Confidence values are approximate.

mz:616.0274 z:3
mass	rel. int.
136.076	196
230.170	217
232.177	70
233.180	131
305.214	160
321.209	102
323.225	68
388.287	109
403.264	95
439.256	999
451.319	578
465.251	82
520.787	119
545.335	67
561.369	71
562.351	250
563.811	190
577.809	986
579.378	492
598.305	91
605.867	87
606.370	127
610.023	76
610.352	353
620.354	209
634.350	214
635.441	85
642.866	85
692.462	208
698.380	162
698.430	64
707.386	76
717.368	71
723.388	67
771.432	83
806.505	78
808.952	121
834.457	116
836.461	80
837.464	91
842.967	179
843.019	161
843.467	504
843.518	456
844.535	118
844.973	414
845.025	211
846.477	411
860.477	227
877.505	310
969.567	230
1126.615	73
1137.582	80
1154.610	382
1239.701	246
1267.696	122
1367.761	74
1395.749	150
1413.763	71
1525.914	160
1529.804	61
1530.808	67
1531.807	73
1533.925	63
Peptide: [+304.2071]-RTLSDYNIQK[+304.2071]
P(correct): 0.99
Other candidates: nothing close
Modifications: a TMTpro tag on the N-terminus and a TMTpro tag on K10; Elemental formula: C69[13C]14H138N18[15N]4O24; Error: -0.1 ppm; Termini: one end was not made by the enzyme; Stretches of unproven order: R1-D5
Assigned peaks:
451.319 y1+
579.378 y2+
692.462 y3+
806.505 y4+
969.567 y5+
877.505 b5+
439.256 b5++
520.787 b6++
1154.610 b7+
577.809 b7++
1267.696 b8+
634.350 b8++
1395.749 b9+
698.380 b9++
561.369 y2-H2O+
562.351 y2-NH3+
545.335 b2-NH3+
860.477 b5-NH3+
1137.582 b7-NH3+
1126.615 a7+
1239.701 a8+
1367.761 a9+
610.023 precursor-H2O+++
610.352 precursor-NH3+++
136.076 imm Y
305.214 whole tag

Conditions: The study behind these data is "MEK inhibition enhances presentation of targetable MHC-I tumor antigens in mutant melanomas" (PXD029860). Taxonomy: Homo sapiens. The study asks how MEK inhibition changes the repertoire of MHC-I-presented peptides in NRAS or BRAF mutant melanoma cell lines. Quantitative immunopeptidomics, with ubiquitination and protein expression profiling, compared MEK inhibitor-treated cells with controls to find upregulated tumor antigens that can then be targeted with pMHC-specific T cell engagers and antibody drug conjugates. Recorded for this sample: strain: SK-MEL-5; material: melanoma cells. Enzyme used for proteolysis: trypsin. Acquisition: HCD on Orbitrap Exploris 480.